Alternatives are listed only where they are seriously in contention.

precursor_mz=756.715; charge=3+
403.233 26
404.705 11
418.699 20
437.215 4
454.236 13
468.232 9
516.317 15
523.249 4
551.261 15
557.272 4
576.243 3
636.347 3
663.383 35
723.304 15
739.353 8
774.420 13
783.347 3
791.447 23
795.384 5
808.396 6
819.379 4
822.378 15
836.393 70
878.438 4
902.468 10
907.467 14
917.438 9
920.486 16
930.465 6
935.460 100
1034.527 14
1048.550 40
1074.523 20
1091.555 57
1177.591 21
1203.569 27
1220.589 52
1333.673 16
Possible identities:
#1 LHHLHHC[+57.0215]RENQC[+57.0215]TSVLVK [60%]
#2 another sequence or form [40%]
Measured neutral mass: 2267.123 Da
Assignments: b7(2+) = 468.232; b7-H2O = 917.438; b7 = 935.460; y9 = 1048.550; b8-NH3 = 1074.523; b8 = 1091.555; y10 = 1177.591; b9-NH3 = 1203.569; b9 = 1220.589; y11 = 1333.673

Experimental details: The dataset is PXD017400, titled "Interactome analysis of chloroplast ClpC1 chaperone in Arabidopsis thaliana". Source organism: Arabidopsis thaliana. The sample: material: rosette leaf, StrepTactin affinity eluate. Proteins were digested with trypsin. Data acquired on Q Exactive.